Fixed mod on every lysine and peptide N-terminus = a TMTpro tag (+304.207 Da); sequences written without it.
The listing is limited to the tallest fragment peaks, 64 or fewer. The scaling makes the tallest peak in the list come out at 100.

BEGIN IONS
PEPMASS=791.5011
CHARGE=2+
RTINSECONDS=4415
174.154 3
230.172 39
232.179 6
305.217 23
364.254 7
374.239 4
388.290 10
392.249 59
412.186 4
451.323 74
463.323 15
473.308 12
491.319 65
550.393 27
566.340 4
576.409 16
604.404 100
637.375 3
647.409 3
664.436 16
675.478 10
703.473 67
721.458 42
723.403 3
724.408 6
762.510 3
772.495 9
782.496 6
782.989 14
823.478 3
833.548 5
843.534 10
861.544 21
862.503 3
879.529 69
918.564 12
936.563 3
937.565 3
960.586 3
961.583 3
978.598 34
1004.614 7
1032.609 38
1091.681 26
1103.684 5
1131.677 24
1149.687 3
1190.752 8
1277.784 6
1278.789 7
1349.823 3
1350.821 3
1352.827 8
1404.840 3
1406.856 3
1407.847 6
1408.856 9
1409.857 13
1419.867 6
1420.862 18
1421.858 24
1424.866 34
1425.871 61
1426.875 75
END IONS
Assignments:
| m/z | ion |
|---|---|
| 451.323 | y1 +K |
| 550.393 | y2 +V |
| 664.436 | y3 +N |
| 721.458 | y4 +G |
| 879.529 | y6 +SA |
| 978.598 | y7 +V |
| 1091.681 | y8 +L |
| 1190.752 | y9 +V |
| 392.249 | b1 +S |
| 491.319 | b2 +V |
| 604.404 | b3 +L |
| 703.473 | b4 +V |
| 861.544 | b6 +SA |
| 918.564 | b7 +G |
| 1032.609 | b8 +N |
| 1131.677 | b9 +V |
| 647.409 | y3-NH3 |
| 862.503 | y6-NH3 |
| 960.586 | y7-H2O |
| 473.308 | b2-H2O |
| 772.495 | b5-H2O |
| 843.534 | b6-H2O |
| 364.254 | a1 |
| 463.323 | a2 |
| 576.409 | a3 |
| 675.478 | a4 |
| 833.548 | a6 |
| 1004.614 | a8 |
| 1103.684 | a9 |
| 782.496 | precursor-H2O²⁺ |
| 782.989 | precursor-NH3²⁺ |
| 305.217 | intact tag |
| 961.583 | y7-H2O iso1 |
Match: SVLVSAGNVK
Chance of being right: 0.99
Modifications: only the fixed ones
Theoretical neutral mass: 1580.9747 Da
Explained intensity: 69%
From protein: Cytoplasmic dynein 1 heavy chain 1 (Dync1h1, Q9JHU4)
Protein's organism: Mus musculus
Measured neutral mass: 1580.988 Da
Order not shown by the fragments: S5-A6

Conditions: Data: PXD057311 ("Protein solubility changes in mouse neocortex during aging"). The sample originates from Mus musculus. The study examines how protein solubility changes in mouse neocortex during aging, profiling the insoluble proteome (insolubilome) as a readout of proteostasis. Neocortex tissue fractions from mice of different ages were labelled with 18-plex TMT, pooled and fractionated, so every run contains all conditions. Neocortex tissue fractions run on short gels, in-gel trypsin digestion, TMT 18-plex labelling, pooling, basic pH reverse phase fractionation, nano C18 LC-MS/MS (90 min gradient) in data-dependent HCD mode on an Orbitrap. Conditions of this sample: run type: fraction series; material: neocortex; fraction: basic pH fraction 20. The proteins were cleaved with trypsin. Fragmentation by HCD; spectra measured on Orbitrap Exploris 480.